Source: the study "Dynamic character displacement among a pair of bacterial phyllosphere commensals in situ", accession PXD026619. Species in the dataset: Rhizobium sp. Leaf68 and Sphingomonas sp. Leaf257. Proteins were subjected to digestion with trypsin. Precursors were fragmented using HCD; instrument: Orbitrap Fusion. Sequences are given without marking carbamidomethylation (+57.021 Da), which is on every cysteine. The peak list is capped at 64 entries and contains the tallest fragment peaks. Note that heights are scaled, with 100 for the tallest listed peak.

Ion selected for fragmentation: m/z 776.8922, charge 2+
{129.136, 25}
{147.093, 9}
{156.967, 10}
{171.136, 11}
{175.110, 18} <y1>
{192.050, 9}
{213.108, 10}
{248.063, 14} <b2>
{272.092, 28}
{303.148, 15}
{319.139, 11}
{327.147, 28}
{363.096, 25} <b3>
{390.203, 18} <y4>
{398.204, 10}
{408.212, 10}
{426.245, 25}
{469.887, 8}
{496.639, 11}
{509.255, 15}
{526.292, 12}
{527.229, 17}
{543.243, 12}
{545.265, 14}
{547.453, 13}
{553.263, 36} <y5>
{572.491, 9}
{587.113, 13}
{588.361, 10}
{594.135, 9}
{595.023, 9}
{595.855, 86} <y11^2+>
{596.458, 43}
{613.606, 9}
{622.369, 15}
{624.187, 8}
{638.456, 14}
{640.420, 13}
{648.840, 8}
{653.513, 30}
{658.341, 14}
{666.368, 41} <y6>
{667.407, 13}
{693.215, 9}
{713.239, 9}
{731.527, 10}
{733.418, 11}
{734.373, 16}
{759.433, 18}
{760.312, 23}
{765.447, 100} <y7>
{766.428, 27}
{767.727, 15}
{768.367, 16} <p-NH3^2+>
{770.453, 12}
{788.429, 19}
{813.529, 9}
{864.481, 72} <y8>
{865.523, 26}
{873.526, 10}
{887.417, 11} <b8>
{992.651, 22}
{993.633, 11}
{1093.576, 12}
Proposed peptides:
- SCDPTKVVLYASGR 0.99
Mods: only the fixed ones | Calculated mass: 1551.7715 Da | Error: -1.1 ppm | Matched intensity: 36% | Backbone bonds with an ion: 8 of 13 | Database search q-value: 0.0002 | Residues whose order the peaks leave open: S1-C2, P4-K6, A11-G13